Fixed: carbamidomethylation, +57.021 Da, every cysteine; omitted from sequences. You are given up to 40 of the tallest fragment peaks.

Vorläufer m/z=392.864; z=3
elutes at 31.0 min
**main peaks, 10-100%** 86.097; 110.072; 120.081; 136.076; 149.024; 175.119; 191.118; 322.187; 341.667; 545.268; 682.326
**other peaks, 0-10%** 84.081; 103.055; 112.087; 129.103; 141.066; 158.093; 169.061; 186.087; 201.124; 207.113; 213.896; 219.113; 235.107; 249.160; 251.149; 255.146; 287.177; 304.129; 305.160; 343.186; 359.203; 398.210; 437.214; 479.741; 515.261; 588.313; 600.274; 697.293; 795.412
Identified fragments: 175.119 y1, 359.203 y3, 545.268 y5, 682.326 y6, 341.667 y6 2+, 795.412 y7, 398.210 y7 2+, 479.741 y8 2+, 515.261 y9 2+, 219.113 b2, 158.093 y1-NH3, 255.146 y2-NH3, 191.118 a2, 207.113 internal-AY-CO, 235.107 internal-AY, 251.149 internal-IH, 437.214 internal-IHGE, 86.097 immonium L/I, 110.072 immonium H, 112.087 immonium R-NH3, 120.081 immonium F, 136.076 immonium Y
Best match: FAYIHGESPR, almost certain
Elemental formula: C54H77N15O15; Calculated mass: 1175.5724 Da; Share of listed intensity explained: 73%; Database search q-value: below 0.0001; Protein: Eukaryotic translation initiation factor 3 subunit B (DPMN_035275, A0A9D4M701); Order not shown by the fragments: G6-E7, S8-P9

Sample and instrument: The biological source of the sample is Dreissena polymorpha. Digestion enzyme: trypsin. These spectra were measured on Q Exactive.